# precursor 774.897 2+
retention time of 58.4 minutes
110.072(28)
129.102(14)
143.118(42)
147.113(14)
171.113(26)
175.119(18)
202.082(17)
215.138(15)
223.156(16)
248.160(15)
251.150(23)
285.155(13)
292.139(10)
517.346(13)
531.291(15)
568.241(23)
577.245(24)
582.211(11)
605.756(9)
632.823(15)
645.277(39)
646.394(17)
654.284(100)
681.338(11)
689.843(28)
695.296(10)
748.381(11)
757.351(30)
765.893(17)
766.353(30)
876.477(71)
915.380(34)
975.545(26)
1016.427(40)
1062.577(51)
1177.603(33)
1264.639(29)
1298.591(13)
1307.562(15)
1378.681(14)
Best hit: GLNSDSVTEETLRK
Confidence in the match: 99%
Not ruled out: none
Backbone bonds with an ion: 9 of 13; From protein: Carbamoyl-phosphate synthase [ammonia], mitochondrial (Cps1, Q8C196); Protein positions: 893-906; Protein's organism: Mus musculus
Fragment assignments: 129.10 = y1-H2O; 143.12 = a2; 147.11 = y1; 171.11 = b2; 202.08 = int NS; 215.14 = int TL; 285.16 = b3; 517.35 = y4; 632.82 = y11++; 646.39 = y5; 689.84 = y12++; 765.89 = p-H2O++; 876.48 = y7; 975.55 = y8; 1062.58 = y9; 1177.60 = y10; 1264.64 = y11; 1378.68 = y12
Probably mixed in: ELPGHTGYLSC[Carbamidomethyl]C[Carbamidomethyl]R [z=2] - 175.12 = y1; 582.21 = y4; 695.30 = y5; 915.38 = y7; 1016.43 = y8; 1307.56 = y11

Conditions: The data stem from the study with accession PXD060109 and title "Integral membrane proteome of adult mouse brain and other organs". The sample under study is from Mus musculus. Recorded for this sample: genotype: wild type; material: intestine; extract: integral membrane fraction (carbonate-extracted); time: adult. Peptides were produced with trypsin as the protease.